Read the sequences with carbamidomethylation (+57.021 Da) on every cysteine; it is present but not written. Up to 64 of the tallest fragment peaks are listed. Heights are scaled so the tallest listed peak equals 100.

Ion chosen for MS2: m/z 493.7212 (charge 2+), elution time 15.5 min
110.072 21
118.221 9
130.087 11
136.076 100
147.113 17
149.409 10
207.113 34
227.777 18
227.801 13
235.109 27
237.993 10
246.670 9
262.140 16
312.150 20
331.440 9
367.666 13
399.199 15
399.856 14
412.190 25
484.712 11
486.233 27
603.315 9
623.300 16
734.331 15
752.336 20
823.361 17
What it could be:
#1 YAEHSHDK [very strong]
Molecular formula: C42H59N13O15
Fragment matches: imm(H) (110.07), y1-17 (130.09), imm(Y) (136.08), y1 (147.11), a2 (207.11), b2 (235.11), y2 (262.14), y5^2 (312.15), y6-18^2 (367.67), y3 (399.20), y7^2 (412.19), precursor-18^2 (484.71), y4 (486.23), y6-18 (734.33), y6 (752.34)

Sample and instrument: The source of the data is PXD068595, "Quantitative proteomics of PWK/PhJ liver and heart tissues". Sample from Mus musculus. Study of the PWK/PhJ mouse as a model of diet-induced steatohepatitis with cardiac dysfunction. Male and female mice housed at thermoneutral or room temperature were fed chow or Western diet, and liver and heart tissues were profiled by label-free proteomics. The sample: strain: PWK/PhJ; material: heart. The digest was prepared with trypsin. Fragmentation by HCD; spectra measured on Orbitrap Exploris 480.